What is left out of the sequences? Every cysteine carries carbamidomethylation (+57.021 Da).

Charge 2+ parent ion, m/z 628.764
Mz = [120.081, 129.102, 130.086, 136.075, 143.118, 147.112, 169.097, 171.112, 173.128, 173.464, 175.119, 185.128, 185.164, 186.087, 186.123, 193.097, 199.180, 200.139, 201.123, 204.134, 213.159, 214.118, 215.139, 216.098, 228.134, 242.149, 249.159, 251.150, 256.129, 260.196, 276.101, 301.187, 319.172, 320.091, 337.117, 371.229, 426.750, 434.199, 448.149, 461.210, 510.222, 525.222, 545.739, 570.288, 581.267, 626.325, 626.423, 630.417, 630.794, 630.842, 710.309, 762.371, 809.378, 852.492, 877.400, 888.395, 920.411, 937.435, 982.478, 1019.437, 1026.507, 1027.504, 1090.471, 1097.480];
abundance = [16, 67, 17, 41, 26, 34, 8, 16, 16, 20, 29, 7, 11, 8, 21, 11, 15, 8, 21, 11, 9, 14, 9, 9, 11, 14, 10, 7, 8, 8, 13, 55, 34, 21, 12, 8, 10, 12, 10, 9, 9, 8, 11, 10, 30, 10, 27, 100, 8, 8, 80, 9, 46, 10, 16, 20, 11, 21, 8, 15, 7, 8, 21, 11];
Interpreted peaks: 175.12 (y1); 319.17 (y3); 434.20 (y4); 581.27 (y5); 710.31 (y6); 809.38 (y7); 937.44 (y8); 320.09 (b3); 448.15 (b4); 920.41 (y8-NH3); 120.08 (immonium F)
Candidate: GDM(+15.99)QVEFDGSR
Estimated confidence: almost certain
Formula: C50H77N15O21S | Explained intensity: 26% | Measured neutral mass: 1255.513 Da | Residues the ladder does not order: G1-M3, G9-S10

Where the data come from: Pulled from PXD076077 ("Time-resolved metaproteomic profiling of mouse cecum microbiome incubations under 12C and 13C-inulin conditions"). Cleavage enzyme: trypsin. Run on Orbitrap Fusion, fragmented with HCD.